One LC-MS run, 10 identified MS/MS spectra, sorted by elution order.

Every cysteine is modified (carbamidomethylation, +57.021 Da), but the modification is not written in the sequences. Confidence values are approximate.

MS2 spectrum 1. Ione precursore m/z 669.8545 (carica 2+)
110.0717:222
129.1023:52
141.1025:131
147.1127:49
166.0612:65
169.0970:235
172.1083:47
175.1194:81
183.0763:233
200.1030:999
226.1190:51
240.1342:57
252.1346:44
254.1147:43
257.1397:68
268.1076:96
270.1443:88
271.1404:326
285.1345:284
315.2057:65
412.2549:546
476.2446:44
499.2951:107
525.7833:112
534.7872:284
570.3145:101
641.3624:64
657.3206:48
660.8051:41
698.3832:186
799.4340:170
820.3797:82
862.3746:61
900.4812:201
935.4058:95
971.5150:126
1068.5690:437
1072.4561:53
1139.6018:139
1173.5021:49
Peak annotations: 147.1127 y1 +K; 315.2057 y3 +PA; 412.2549 y4 +P; 641.3624 y7 +AAS; 698.3832 y8 +G; 799.4340 y9 +T; 900.4812 y10 +T; 971.5150 y11 +A; 1068.5690 y12 +P; 534.7872 y12++; 1139.6018 y13 +A; 200.1030 b2 +AQ; 271.1404 b3 +A; 129.1023 y1-H2O; 525.7833 y12-H2O++; 183.0763 b2-NH3; 254.1147 b3-NH3; 172.1083 a2; 141.1025 internal AP-CO; 169.0970 internal AP; 240.1342 internal APA; 252.1346 internal PAT-H2O; 270.1443 internal PAT
Possible peptides:
1. AQAPATTGAASPPAK (0.99)
PTMs: none; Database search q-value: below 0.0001

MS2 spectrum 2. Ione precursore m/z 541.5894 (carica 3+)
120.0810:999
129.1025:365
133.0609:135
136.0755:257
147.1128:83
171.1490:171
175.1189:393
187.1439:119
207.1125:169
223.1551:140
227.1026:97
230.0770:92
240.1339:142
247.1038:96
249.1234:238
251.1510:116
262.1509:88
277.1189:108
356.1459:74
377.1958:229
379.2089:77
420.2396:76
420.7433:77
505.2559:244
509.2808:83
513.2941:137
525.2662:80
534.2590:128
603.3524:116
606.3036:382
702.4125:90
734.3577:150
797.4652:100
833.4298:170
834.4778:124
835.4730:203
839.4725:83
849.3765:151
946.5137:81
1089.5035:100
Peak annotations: 175.1189 y1 +R; 377.1958 y3 +AM; 505.2559 y4 +Q; 606.3036 y5 +T; 734.3577 y6 +Q; 1089.5035 y9 +PEE; 277.1189 b2 +FE; 534.2590 b4 +KE; 249.1234 a2; 227.1026 internal EP; 356.1459 internal EPE; 120.0810 immonium F
Possible peptides:
1. FEKEPEEQTQAMR (0.99)
PTMs: none; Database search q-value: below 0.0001

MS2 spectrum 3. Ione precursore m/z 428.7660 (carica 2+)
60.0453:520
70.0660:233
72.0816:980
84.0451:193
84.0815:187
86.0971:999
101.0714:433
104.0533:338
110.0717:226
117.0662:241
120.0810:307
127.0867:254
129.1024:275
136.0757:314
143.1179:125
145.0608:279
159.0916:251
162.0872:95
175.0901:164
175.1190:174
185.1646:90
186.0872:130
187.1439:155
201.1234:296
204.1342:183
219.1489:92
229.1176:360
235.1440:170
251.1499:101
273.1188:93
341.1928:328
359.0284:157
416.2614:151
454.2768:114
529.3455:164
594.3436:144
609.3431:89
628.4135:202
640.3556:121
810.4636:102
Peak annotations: 175.1190 y1 +R; 416.2614 y4 +GLA; 529.3455 y5 +L; 628.4135 y6 +V; 229.1176 b2 +VE; 201.1234 a2; 72.0816 immonium V; 84.0451 immonium E-H2O; 86.0971 immonium L/I
Possible peptides:
1. VEVLGLAR (0.99)
PTMs: none; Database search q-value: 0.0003
Apparently also in the isolation window: SGQAMGLWLHGK, 3+, precursor 428.89. Ions: 145.0608 b2; 204.1342 y2; 273.1188 b3; 341.1928 y3; 454.2768 y4; 640.3556 y5; 810.4636 y7

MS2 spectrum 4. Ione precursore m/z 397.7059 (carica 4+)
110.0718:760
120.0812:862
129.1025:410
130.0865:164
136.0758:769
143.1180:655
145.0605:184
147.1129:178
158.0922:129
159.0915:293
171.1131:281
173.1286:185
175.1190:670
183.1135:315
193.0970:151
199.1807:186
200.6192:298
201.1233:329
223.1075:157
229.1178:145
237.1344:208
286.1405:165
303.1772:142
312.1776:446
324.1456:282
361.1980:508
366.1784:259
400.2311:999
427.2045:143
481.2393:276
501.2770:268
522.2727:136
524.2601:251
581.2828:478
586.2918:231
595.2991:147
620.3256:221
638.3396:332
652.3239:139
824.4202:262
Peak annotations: 175.1190 y1 +R; 303.1772 y3 +AG; 400.2311 y4 +P; 200.6192 y4++; 501.2770 y5 +T; 638.3396 y6 +H; 824.4202 y7 +W; 481.2393 y8++ +H; 595.2991 y10++ +EV; 229.1178 b2 +LD; 286.1405 b3 +G; 158.0922 y1-NH3; 620.3256 y6-H2O; 586.2918 y10-H2O++; 201.1233 a2; 143.1180 internal GL-CO; 171.1131 internal GL; 237.1344 internal VH; 324.1456 internal HW; 366.1784 internal EVH; 110.0718 immonium H; 159.0915 immonium W
Possible peptides:
1. LDGLEVHWHTPAGR (0.99)
PTMs: none; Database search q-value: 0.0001

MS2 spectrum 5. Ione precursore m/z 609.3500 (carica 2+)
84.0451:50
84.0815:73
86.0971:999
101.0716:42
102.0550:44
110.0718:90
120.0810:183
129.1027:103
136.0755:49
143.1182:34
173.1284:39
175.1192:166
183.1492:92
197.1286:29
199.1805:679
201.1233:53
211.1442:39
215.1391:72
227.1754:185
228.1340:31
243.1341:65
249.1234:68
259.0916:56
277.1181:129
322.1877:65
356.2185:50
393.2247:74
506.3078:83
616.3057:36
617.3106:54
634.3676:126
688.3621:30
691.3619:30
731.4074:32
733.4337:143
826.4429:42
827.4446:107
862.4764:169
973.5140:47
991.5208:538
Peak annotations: 175.1192 y1 +R; 322.1877 y2 +F; 393.2247 y3 +A; 506.3078 y4 +L; 634.3676 y5 +Q; 733.4337 y6 +V; 862.4764 y7 +E; 991.5208 y8 +E; 227.1754 b2 +LI; 356.2185 b3 +E; 973.5140 y8-H2O; 199.1805 a2; 215.1391 internal IE-CO; 228.1340 internal VQ; 243.1341 internal IE; 259.0916 internal EE; 84.0451 immonium E-H2O; 86.0971 immonium L/I; 101.0716 immonium Q; 102.0550 immonium E; 120.0810 immonium F
Possible peptides:
1. LIEEVQLAFR (0.99)
PTMs: none; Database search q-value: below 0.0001

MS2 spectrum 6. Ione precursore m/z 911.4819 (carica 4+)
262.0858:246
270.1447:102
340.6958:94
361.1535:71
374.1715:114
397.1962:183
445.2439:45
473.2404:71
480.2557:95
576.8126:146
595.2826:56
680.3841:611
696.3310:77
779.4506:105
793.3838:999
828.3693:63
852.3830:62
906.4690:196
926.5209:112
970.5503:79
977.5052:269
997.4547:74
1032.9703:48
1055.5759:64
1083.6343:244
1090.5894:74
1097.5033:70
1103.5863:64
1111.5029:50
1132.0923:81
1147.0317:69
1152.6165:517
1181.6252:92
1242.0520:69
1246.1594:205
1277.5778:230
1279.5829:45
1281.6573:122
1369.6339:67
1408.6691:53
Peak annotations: 680.3841 y6; 340.6958 y6++; 779.4506 y7 +V; 926.5209 y8 +F; 1152.6165 y10 +PE; 576.8126 y10++; 1281.6573 y11 +E; 970.5503 b9; 1083.6343 b10 +I; 1103.5863 b19++; 1132.0923 b20++ +G; 1181.6252 b21++ +V; 1246.1594 b22++ +E; 906.4690 b24+++ +PE; 374.1715 internal PEF; 473.2404 internal PEFV
Possible peptides:
1. FLRPGQGTLIPHKIEVCCVGVEPEFVPSIAHR (0.90)
PTMs: only the fixed ones; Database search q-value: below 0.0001
Apparently also in the isolation window: TCVEAMAATQGHTQSLHTNSLDEAIALPTDFSAR, 4+, precursor 911.69. Ions: 262.0858 b2; 361.1535 b3; 480.2557 y4; 595.2826 y5; 696.3310 y6; 793.3838 y7; 977.5052 y9; 1090.5894 y10

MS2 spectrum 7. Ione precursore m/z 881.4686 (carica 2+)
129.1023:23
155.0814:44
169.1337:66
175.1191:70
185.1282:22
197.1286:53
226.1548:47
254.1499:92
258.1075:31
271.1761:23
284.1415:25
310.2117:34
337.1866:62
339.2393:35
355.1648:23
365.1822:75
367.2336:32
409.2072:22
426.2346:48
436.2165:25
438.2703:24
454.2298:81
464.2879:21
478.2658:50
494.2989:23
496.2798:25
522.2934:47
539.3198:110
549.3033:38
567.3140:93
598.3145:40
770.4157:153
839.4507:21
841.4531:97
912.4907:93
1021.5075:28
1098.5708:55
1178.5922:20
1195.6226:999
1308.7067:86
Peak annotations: 175.1191 y1 +R; 770.4157 y7; 841.4531 y8 +A; 912.4907 y9 +A; 1098.5708 y10 +W; 1195.6226 y11 +P; 598.3145 y11++; 1308.7067 y12 +L; 258.1075 b3 +AEG; 355.1648 b4 +P; 454.2298 b5 +V; 567.3140 b6 +L; 1178.5922 y11-NH3; 436.2165 b5-H2O; 549.3033 b6-H2O; 426.2346 a5; 539.3198 a6; 155.0814 internal GP; 169.1337 internal PV-CO; 197.1286 internal PV; 254.1499 internal GPV; 284.1415 internal PW; 310.2117 internal PVL; 367.2336 internal GPVL
Possible peptides:
1. AEGPVLPWAAPAVNVDR (0.99)
PTMs: none; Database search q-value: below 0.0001

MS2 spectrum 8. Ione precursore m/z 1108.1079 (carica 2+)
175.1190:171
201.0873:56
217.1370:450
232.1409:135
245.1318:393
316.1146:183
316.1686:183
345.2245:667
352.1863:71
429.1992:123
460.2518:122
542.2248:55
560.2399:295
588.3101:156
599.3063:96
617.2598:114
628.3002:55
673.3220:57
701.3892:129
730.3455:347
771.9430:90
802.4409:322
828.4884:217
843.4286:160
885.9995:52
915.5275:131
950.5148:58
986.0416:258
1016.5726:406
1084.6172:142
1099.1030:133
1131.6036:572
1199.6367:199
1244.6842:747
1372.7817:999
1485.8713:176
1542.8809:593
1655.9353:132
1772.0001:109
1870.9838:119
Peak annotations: 175.1190 y1 +R; 232.1409 y2 +G; 345.2245 y3 +L; 460.2518 y4 +D; 588.3101 y5 +Q; 701.3892 y6 +L; 802.4409 y7 +T; 915.5275 y8 +I; 1016.5726 y9 +T; 1131.6036 y10 +D; 1244.6842 y11 +L; 1372.7817 y12 +K; 1485.8713 y13 +I; 1542.8809 y14 +G; 771.9430 y14++; 828.4884 y15++ +L; 885.9995 y16++ +D; 950.5148 y17++ +E; 986.0416 y18++ +A; 245.1318 b2 +MI; 316.1686 b3 +A; 560.2399 b5 +ED; 673.3220 b6 +L; 730.3455 b7 +G; 843.4286 b8 +I; 1084.6172 b10 +KL; 1199.6367 b11 +D; 1870.9838 b17; 542.2248 b5-H2O; 217.1370 a2; 1099.1030 precursor-H2O++; 201.0873 internal AE; 316.1146 internal AED; 429.1992 internal IAED
Possible peptides:
1. MIAEDLGIKLDTITLQDLGR (0.99)
PTMs: none; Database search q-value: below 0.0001

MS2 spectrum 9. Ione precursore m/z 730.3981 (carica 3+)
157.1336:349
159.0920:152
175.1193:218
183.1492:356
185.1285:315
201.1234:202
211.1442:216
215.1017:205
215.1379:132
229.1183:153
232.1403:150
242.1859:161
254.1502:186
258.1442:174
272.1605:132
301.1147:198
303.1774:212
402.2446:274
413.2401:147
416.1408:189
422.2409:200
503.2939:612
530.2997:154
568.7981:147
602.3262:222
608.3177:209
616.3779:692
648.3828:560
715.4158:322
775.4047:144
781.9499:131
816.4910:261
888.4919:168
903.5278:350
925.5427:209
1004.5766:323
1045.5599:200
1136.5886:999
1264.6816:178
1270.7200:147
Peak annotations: 422.2409 y3 +FQK; 608.3177 y4 +W; 1136.5886 y9; 568.7981 y9++; 1264.6816 y10 +K; 1045.5599 y18++; 215.1017 b2 +VD; 258.1442 y2-NH3; 301.1147 internal DGQ; 413.2401 internal DLLA; 416.1408 internal DGQD; 159.0920 immonium W
Possible peptides:
1. VDGQDLLALKPGFNIWFQK (0.90)
PTMs: none; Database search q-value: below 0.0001
Apparently also in the isolation window: ALSVNAGDEITLTSSLLTVAGR, 3+, precursor 730.07. Ions: 175.1193 y1; 185.1285 b2; 232.1403 y2; 272.1605 b3; 303.1774 y3; 402.2446 y4; 503.2939 y5; 616.3779 y6; 816.4910 y8; 903.5278 y9; 1004.5766 y10

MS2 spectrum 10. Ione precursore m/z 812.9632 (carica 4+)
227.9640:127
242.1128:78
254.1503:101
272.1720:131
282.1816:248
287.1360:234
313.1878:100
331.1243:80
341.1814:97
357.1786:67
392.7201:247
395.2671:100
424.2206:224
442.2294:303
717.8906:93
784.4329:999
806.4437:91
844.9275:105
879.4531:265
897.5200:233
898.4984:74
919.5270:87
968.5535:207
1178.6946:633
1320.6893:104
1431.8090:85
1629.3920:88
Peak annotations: 784.4329 y7; 392.7201 y7++; 897.5200 y8 +L; 968.5535 y9 +A; 1178.6946 y11 +PL; 341.1814 b4; 442.2294 b5 +T; 806.4437 b9; 919.5270 b10 +L; 1320.6893 b14; 424.2206 b5-H2O; 313.1878 a4; 242.1128 internal SGP; 254.1503 internal PGV; 282.1816 internal PLA; 287.1360 internal ASQ; 331.1243 internal SQD; 357.1786 internal QDL; 395.2671 internal PLAL
Possible peptides:
1. VSGPTPPGLLASQDLVVVSPGVPLALPEIQAAR (0.90)
PTMs: none; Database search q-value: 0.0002

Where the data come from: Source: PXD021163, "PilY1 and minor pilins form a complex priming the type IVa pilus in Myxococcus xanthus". In terms of species, the sample is from Myxococcus xanthus DK 1622. Sample details: strain: DK1622 derivative. The sample was digested using trypsin. Instrument used: Q Exactive.